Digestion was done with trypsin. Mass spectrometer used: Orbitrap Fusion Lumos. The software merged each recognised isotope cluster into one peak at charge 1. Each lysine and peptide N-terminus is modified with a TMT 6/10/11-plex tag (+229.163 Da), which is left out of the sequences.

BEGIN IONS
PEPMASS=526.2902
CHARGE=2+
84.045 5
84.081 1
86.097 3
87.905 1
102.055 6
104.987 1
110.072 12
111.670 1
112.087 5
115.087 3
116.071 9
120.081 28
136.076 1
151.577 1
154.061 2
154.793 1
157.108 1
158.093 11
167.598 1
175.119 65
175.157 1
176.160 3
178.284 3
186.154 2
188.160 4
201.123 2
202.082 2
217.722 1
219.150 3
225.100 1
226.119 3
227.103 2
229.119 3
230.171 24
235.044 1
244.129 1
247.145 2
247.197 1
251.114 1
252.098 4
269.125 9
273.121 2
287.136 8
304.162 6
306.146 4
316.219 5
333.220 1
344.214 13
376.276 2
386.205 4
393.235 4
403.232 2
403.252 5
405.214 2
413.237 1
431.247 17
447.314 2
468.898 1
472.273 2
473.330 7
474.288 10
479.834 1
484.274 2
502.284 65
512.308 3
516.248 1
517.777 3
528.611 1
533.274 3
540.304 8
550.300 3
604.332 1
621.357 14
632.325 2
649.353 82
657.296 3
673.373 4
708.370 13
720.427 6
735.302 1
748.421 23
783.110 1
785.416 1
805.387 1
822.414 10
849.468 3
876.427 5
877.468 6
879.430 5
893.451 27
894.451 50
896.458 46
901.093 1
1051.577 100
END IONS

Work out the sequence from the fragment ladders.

The 2+ precursor ion, m/z 526.2902, has neutral mass 1050.566 Da.

The y ions, taken from the C-terminus, build up from water plus a proton (19.018):
y1 175.119: +156.101 = R
y2 304.162: +129.043 = E
y3 403.232: +99.070 = V
y4 550.300: +147.068 = F
y6 708.370: +158.070 = a gap, perhaps A + S, or G + T
What remains between the final y ion and the whole peptide (MH+)? 343.20 = N with the terminal +229.16

We read the b series from the N-terminus, starting from a proton (1.007):
b1 344.214: +343.207 = N with the terminal +229.16
b2 431.247: +87.033 = S
b3 502.284: +71.037 = A
b4 649.353: +147.069 = F
b5 748.421: +99.068 = V
b6 877.468: +129.047 = E
Whole peptide (MH+, less water) minus the last b ion: 156.09 = R

The matching peptide is NSAFVER; 1050.566 Da is its calculated mass.

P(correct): 0.99
Fragment assignments: 175.12 y1, 304.16 y2, 403.23 y3, 550.30 y4, 708.37 y6, 344.21 b1, 431.25 b2, 502.28 b3, 649.35 b4, 748.42 b5, 877.47 b6, 157.11 y1-H2O, 158.09 y1-NH3, 287.14 y2-NH3, 386.21 y3-NH3, 533.27 y4-NH3, 413.24 b2-H2O, 484.27 b3-H2O, 632.33 b4-NH3, 316.22 a1, 403.25 a2, 474.29 a3, 621.36 a4, 720.43 a5, 849.47 a6, 517.78 p-NH3 2+, 1051.58 p, 201.12 int(VE-CO), 219.15 int(FV-CO), 229.12 int(VE), 247.15 int(FV), 306.15 int(SAF), 405.21 int(SAFV), 84.05 E-H2O immonium, 102.06 E immonium, 112.09 R-NH3 immonium, 120.08 F immonium, 230.17 intact tag